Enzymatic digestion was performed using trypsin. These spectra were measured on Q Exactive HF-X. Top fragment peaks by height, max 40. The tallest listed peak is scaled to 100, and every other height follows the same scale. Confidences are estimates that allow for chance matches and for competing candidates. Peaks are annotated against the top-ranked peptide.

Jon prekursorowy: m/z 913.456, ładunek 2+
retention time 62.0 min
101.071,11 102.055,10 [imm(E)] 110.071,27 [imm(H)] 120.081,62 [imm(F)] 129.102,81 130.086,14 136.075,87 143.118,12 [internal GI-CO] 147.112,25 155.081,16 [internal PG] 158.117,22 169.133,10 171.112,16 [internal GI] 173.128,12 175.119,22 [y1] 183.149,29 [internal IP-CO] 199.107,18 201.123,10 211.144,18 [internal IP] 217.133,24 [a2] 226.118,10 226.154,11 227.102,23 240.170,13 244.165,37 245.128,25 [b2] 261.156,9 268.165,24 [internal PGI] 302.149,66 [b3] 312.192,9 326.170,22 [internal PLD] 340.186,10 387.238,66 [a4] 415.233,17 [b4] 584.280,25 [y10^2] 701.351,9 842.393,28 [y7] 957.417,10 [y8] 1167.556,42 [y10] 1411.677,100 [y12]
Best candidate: FPGIPFPLDAAVEC(cam)HR 90%
PTMs: carbamidomethylation on C14 | Chemical formula: C84H124N22O22S | Cleavages seen: 7 of 15 | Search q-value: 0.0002 | Neutral mass: 1824.897 Da | Order taken from the database: F1-P2, P5-F6, P7-L8, A10-H15